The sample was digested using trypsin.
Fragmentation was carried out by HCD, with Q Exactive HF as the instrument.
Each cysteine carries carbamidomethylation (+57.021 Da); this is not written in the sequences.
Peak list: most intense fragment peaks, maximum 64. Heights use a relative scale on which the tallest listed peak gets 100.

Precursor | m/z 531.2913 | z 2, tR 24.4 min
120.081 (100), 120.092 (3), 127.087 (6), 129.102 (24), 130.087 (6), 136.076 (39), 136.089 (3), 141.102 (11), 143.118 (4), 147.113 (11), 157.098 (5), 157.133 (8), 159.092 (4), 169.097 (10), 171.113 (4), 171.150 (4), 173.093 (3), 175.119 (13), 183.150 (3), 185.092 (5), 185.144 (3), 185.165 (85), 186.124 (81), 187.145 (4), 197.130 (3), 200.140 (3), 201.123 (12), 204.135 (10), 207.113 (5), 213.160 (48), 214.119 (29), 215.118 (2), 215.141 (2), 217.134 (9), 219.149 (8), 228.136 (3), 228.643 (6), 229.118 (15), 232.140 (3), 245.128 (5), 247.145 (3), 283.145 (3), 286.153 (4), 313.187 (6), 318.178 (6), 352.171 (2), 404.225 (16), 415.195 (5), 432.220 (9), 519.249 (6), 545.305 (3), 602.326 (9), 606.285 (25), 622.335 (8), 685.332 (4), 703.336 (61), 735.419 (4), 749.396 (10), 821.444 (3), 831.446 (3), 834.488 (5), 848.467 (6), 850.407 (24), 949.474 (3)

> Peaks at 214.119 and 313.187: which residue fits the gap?
The match is valine (V): gap 99.068, residue mass 99.068.

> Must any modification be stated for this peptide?
No reportable modification.

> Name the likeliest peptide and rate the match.
NVVFGINNGK, firm

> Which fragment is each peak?
immonium F = 120.08, a2 = 186.12, b2 = 214.12, y1-H2O = 129.10, y1 = 147.11, y2 = 204.14, y7 = 749.40, y6 = 602.33, y4 = 432.22, y8 = 848.47, y3 = 318.18, b3 = 313.19, y1-NH3 = 130.09, y4-NH3 = 415.20, y5 = 545.31

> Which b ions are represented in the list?
b2 and b3.